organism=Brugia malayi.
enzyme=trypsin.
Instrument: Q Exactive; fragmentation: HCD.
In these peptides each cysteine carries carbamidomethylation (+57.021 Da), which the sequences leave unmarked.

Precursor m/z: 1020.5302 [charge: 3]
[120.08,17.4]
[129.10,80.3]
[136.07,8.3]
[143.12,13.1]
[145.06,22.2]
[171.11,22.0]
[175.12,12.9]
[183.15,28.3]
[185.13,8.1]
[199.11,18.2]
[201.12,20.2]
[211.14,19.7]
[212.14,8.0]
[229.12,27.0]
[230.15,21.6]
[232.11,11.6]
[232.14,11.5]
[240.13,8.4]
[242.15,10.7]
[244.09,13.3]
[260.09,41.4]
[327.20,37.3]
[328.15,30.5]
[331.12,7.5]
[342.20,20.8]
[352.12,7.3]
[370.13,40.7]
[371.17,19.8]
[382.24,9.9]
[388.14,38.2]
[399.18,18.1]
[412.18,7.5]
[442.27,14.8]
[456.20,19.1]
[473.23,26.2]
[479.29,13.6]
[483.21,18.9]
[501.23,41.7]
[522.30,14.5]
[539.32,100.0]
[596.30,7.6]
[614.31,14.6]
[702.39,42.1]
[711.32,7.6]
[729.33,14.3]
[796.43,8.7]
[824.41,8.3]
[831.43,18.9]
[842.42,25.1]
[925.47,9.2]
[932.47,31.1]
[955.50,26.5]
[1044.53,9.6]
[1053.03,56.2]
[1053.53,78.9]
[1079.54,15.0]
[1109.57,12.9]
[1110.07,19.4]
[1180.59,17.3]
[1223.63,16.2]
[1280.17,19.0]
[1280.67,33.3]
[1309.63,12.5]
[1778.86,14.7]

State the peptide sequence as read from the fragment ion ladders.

Neutral mass 3058.569 Da (precursor m/z 1020.5302, 3+).

Starting from water plus a proton (19.018), the y series reads from the C-terminus:
y1 175.12: +156.10 = R
y2 232.14: +57.02 = G
y4 442.27: +210.13 = a gap that may be L/I + P (this step gives no order)
y5 539.32: +97.05 = P
y6 702.39: +163.07 = Y
y7 831.43: +129.04 = E
y8 932.47: +101.04 = T
y9 1079.54: +147.07 = F
y10 1180.59: +101.05 = T
y11 1309.63: +129.04 = E
y? 1778.86: +469.23 = residues left unassigned
Last y ion to MH+: 1280.72 = residues left unassigned

Reading from the N-terminal end, the b series starts at a proton (1.007):
b2 145.06: +144.05 = a gap that may be G + S (this step gives no order)
b3 260.09: +115.03 = D
b4 331.12: +71.03 = A
b5 388.14: +57.02 = G
b6 501.23: +113.09 = L/I
b7 614.31: +113.08 = L/I
b8 729.33: +115.02 = D
b9 842.42: +113.09 = L/I
b10 955.50: +113.08 = L/I

Given the precursor mass, the b ion at 955.50 and the y ion at 1778.86 break bonds that are 326.22 apart: residues left unassigned

These steps get as far as {144.05}DAGLLDLL{326.22}{469.23}ETFTEYP{210.13}GR, leaving the gaps open. I and L are not distinguished.

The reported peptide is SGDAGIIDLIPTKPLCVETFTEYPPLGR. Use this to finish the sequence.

The gap of 144.05 is SG, calculated 144.053.
The gap of 326.22 is PTK, calculated 326.195.
The gap of 469.23 is PLC[Carbamidomethyl]V, calculated 469.236.
The gap of 210.13 is PL, calculated 210.137.
The whole peptide comes to 3058.569 Da, against 3058.569 measured.

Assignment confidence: high, 99%
Assignments:
175.12 y1
232.14 y2
442.27 y4
539.32 y5
702.39 y6
831.43 y7
932.47 y8
1079.54 y9
1180.59 y10
1309.63 y11
1778.86 y15
1053.03 y18++
1109.57 y19++
1223.63 y21++
1280.17 y22++
145.06 b2
260.09 b3
331.12 b4
388.14 b5
501.23 b6
614.31 b7
729.33 b8
842.42 b9
955.50 b10
522.30 y5-NH3
370.13 b5-H2O
483.21 b6-H2O
596.30 b7-H2O
711.32 b8-H2O
824.41 b9-H2O
473.23 a6
143.12 internal-GI-CO
171.11 internal-GI
183.15 internal-IP-CO
199.11 internal-PT
201.12 internal-ID-CO
211.14 internal-IP
212.14 internal-TK-H2O
229.12 internal-ID
230.15 internal-TK
242.15 internal-AGI
244.09 internal-GDA
327.20 internal-PTK
342.20 internal-IID
371.17 internal-PLC
120.08 immonium F
136.07 immonium Y
1053.53 y18++ iso1
1110.07 y19++ iso1
1280.67 y22++ iso1